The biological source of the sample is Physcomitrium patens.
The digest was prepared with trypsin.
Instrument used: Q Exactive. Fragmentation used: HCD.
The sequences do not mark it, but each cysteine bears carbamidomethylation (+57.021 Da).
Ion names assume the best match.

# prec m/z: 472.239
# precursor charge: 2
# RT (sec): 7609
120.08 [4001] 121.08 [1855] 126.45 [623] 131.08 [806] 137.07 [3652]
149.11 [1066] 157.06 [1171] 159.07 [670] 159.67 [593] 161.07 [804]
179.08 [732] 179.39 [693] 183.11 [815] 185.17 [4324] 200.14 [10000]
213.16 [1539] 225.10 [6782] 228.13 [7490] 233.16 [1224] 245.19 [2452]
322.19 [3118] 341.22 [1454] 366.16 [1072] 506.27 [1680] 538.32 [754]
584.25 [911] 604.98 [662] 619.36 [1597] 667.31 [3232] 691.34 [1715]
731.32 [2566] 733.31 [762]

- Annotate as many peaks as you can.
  [(322.19, "y2"), (584.25, "y4"), (731.32, "y5"), (366.16, "y5^2"), (213.16, "b2"), (667.31, "y5-CH4SO"), (185.17, "a2"), (120.08, "immonium F")]

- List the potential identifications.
  VLFM[Oxidation]DFR (probable)

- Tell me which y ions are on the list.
  y2, y4 and y5.

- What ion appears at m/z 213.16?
  m/z 213.16: b2, the first 2 residues (VL), charge 1+.

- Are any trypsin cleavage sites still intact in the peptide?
  None present.